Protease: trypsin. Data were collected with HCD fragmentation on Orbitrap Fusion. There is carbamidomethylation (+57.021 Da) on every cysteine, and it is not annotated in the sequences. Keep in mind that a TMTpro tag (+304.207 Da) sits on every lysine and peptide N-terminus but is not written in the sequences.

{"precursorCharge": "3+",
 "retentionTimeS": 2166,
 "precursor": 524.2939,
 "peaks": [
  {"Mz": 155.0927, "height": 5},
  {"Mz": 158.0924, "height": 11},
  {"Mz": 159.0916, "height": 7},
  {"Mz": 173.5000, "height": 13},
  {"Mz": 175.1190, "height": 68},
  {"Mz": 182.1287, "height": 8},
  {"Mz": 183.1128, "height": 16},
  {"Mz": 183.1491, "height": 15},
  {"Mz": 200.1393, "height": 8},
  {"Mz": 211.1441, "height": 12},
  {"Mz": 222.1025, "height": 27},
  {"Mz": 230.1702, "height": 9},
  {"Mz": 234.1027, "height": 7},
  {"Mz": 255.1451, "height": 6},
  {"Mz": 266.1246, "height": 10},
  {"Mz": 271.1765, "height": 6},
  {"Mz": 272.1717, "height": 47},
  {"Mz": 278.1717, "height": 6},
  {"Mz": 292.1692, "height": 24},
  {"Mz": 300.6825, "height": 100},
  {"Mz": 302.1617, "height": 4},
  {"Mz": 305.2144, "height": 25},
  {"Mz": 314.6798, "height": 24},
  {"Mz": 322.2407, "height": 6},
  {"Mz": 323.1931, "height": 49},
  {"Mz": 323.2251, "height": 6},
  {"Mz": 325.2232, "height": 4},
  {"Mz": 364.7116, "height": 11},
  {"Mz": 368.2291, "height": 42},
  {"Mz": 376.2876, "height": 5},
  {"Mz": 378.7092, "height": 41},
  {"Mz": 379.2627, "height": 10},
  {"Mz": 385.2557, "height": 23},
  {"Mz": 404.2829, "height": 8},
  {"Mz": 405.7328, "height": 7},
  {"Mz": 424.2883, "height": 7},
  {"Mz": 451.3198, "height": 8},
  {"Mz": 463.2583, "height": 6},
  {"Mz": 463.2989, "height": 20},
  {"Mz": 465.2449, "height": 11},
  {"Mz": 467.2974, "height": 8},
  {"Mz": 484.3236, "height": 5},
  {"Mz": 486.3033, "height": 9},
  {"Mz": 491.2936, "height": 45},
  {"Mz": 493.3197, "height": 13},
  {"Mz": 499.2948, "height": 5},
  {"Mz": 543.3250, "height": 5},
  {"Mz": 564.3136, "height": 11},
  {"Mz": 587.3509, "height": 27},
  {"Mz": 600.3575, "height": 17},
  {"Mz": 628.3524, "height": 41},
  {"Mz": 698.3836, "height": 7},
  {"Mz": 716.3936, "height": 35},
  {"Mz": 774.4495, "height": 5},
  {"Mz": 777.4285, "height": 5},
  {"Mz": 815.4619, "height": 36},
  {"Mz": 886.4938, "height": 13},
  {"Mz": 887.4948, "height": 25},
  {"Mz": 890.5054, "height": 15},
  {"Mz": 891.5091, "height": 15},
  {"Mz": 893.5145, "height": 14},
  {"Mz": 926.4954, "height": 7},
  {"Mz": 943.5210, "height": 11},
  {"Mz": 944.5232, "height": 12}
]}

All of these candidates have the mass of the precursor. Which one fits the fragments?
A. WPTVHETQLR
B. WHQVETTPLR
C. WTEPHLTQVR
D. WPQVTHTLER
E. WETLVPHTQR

Choice B, WHQVETTPLR. The counts of b and y ions that match are 3 for A, 11 for B, 2 for C, 5 for D and 2 for E.

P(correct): 0.99
Peaks accounted for: {"158.0924": "y1-NH3", "159.0916": "imm W", "175.1190": "y1", "183.1491": "internal-PL-CO", "211.1441": "internal-PL", "266.1246": "internal-HQ", "271.1765": "y2-NH3", "305.2144": "intact tag", "314.6798": "b2^2", "368.2291": "y3-NH3", "378.7092": "b3^2", "385.2557": "y3", "463.2583": "y8-H2O^2", "463.2989": "a1", "486.3033": "y4", "491.2936": "b1", "587.3509": "y5", "600.3575": "a2", "628.3524": "b2", "698.3836": "y6-H2O", "716.3936": "y6", "815.4619": "y7", "926.4954": "y8-NH3", "943.5210": "y8", "944.5232": "y8 M+1"}